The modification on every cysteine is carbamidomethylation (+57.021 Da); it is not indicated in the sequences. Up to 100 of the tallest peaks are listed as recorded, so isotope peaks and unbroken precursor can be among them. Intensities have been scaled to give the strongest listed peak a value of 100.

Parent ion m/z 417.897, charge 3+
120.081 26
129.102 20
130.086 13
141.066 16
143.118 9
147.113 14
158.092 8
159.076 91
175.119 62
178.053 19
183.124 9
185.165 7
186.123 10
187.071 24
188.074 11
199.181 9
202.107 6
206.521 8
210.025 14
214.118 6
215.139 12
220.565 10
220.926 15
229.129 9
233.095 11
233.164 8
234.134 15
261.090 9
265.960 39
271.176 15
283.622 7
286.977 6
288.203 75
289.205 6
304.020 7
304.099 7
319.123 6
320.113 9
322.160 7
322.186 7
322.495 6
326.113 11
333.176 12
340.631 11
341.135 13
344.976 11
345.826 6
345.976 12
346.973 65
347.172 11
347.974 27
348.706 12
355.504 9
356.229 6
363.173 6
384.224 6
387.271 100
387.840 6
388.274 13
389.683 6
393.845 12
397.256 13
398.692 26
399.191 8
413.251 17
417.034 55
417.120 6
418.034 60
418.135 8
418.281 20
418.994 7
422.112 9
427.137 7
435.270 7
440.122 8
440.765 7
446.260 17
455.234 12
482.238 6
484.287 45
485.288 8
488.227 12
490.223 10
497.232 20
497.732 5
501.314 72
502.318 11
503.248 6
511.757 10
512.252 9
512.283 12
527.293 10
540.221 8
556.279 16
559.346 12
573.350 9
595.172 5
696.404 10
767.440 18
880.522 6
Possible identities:
1. M[Oxidation]E[Dehydrated]LLAHLLGEK 40%
2. anything else 60%
Observed mass: 1250.669 Da
Peak assignments: 147.113 -> y1 | 333.176 -> y3 | 446.260 -> y4 | 559.346 -> y5 | 696.404 -> y6 | 348.706 -> y6++ | 767.440 -> y7 | 384.224 -> y7++ | 880.522 -> y8 | 440.765 -> y8++ | 556.279 -> b5 | 347.172 -> b6++ | 129.102 -> y1-H2O | 130.086 -> y1-NH3

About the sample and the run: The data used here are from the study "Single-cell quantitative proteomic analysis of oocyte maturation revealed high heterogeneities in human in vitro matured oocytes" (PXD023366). Derived from Homo sapiens. Conditions of this sample: material: oocyte (single cell); time: germinal vesicle stage; treatment: none (immature). Proteins were cut into peptides with trypsin. Mass spectrometer: Q Exactive HF. Fragmentation method: HCD.